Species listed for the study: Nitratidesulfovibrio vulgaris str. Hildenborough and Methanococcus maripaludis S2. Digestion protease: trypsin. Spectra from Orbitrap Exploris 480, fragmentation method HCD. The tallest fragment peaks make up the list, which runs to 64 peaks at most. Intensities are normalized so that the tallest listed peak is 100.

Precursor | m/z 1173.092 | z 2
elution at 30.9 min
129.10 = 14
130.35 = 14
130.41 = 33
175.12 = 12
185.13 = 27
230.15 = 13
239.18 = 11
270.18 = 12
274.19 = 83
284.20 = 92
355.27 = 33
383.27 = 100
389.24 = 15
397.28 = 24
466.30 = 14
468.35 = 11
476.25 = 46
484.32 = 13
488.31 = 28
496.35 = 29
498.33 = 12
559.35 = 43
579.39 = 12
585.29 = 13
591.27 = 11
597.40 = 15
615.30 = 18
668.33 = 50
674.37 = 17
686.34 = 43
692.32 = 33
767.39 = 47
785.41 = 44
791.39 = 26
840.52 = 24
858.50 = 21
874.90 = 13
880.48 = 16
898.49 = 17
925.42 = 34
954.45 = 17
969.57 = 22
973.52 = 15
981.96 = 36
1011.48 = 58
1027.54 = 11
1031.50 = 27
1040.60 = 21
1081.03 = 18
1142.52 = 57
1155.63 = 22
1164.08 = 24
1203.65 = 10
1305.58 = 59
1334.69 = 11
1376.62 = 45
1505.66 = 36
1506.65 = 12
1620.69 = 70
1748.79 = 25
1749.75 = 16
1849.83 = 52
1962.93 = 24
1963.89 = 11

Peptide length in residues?
21 amino acid residues.

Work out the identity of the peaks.
175.12	y1
185.13	b2
230.15	internal-TK
270.18	internal-AVV
274.19	y2
284.20	b3
355.27	a4
383.27	b4
468.35	a5
476.25	y4
496.35	b5
579.39	b6-H2O
591.27	y5
597.40	b6
692.32	y6
791.39	y7
840.52	b8
874.90	y15 2+
925.42	y16 2+
954.45	y8
969.57	b9
981.96	y17 2+
1011.48	y9
1031.50	y18 2+
1040.60	b10
1081.03	y19 2+
1142.52	y10
1164.08	precursor-H2O 2+
1203.65	b11
1305.58	y11
1376.62	y12
1505.66	y13
1620.69	y14
1748.79	y15
1849.83	y16
1962.93	y17

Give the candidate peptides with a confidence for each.
IAVVITKDEAYMGYVTDSDVR
Posterior probability: 99%

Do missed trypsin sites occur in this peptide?
1 altogether: after K7.

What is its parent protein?
IMP cyclohydrolase (purO, Q6LXN9, Methanococcus maripaludis), residues 113 to 133.